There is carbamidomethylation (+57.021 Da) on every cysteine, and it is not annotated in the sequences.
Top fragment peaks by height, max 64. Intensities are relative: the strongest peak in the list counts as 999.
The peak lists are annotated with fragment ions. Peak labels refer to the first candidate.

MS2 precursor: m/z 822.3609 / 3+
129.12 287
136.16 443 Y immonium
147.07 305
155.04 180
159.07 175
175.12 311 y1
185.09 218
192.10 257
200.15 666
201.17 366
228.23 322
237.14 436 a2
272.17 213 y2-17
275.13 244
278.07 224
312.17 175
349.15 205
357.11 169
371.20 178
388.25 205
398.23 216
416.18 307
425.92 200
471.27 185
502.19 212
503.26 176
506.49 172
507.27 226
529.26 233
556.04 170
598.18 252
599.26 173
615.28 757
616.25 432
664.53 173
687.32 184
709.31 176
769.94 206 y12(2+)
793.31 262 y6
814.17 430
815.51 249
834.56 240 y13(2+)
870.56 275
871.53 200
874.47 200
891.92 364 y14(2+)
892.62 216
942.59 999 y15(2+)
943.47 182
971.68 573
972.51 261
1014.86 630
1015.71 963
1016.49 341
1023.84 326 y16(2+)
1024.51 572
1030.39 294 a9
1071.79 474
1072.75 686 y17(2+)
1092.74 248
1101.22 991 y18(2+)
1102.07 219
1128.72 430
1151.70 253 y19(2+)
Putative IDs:
* YTGPYTDEMRPFVDQMMNNR (confident, 99%)
Chemical formula: C105H157N29O34S3
Theoretical neutral mass: 2464.0610 Da
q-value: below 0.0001
Protein: Pyridoxamine 5'-phosphate oxidase family protein (MSMEG_0048, A0QNH8)
Position in protein: 113-132
Observed mass: 2464.061 Da
Order taken from the database: M9-D14, Q15-N19

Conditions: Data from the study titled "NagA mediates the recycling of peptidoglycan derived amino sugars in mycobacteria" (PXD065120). Origin (species): Mycolicibacterium smegmatis. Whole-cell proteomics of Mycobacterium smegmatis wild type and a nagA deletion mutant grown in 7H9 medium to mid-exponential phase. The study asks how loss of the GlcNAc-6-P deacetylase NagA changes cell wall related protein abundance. The sample: material: whole cells; medium: Middlebrook 7H9; time: mid-exponential phase (OD600 0.8); genotype: nagA deletion mutant. The sample was digested using trypsin. MS instrument: Orbitrap Fusion. MS2 resolution: low (0.5 m/z tolerance).